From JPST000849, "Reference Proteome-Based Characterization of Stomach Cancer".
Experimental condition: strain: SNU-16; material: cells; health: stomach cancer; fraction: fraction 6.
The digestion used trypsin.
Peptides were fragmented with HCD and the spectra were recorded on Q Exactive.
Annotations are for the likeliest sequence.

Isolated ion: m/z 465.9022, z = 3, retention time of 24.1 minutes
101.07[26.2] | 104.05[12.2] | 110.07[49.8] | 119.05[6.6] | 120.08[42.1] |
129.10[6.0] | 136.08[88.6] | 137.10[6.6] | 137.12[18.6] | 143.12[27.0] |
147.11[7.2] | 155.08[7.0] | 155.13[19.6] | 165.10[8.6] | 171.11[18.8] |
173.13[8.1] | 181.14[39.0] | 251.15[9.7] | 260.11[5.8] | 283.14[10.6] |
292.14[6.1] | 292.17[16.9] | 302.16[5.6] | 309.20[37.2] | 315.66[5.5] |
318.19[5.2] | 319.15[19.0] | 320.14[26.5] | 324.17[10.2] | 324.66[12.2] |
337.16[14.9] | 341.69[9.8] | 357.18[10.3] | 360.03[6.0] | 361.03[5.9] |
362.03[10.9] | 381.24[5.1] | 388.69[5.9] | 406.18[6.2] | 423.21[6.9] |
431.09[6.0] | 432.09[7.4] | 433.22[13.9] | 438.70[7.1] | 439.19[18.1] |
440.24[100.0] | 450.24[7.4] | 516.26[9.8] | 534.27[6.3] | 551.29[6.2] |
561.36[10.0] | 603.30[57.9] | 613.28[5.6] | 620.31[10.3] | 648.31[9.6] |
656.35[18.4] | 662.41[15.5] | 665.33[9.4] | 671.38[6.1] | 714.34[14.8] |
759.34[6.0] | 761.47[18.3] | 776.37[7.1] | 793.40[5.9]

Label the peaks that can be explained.
181.14 y1; 309.20 y2; 440.24 y3; 603.30 y4; 302.16 y4^2+; 337.16 b3; 551.29 b5; 665.33 b6; 793.40 b7; 423.21 y3-17; 714.34 y5-17; 319.15 b3-18; 320.14 b3-17; 433.22 b4-17; 534.27 b5-17; 648.31 b6-17; 324.17 b6-18^2+; 324.66 b6-17^2+; 776.37 b7-17; 101.07 a1; 251.15 internal HL; 260.11 internal MQ; 104.05 Imm-M; 110.07 Imm-H; 136.08 Imm-Y

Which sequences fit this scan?
QAHLTNQYMQR[Label:13C(6)] [99%]